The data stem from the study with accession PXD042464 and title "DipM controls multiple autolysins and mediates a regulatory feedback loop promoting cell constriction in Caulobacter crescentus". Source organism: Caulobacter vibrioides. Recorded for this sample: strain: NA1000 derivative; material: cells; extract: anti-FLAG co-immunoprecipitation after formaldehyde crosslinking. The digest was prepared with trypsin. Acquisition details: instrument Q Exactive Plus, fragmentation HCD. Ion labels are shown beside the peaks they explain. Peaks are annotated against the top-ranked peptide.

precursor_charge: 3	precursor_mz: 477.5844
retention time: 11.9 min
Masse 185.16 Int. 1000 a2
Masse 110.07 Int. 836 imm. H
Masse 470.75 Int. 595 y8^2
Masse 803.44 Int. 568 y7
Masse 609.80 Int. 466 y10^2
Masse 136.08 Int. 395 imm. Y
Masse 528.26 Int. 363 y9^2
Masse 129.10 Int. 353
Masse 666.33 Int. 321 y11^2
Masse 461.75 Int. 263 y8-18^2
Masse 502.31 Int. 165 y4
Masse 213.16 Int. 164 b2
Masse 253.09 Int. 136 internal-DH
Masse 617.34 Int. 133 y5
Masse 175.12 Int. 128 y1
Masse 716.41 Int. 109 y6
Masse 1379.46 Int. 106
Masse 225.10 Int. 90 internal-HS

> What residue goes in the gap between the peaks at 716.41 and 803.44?
The two peaks differ by 87.03; this matches serine (S), residue mass 87.03.

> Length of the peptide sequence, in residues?
12 residues.

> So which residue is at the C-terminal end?
Arginine (R).

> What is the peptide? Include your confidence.
VLYDHSVDKQAR
Match confidence: confident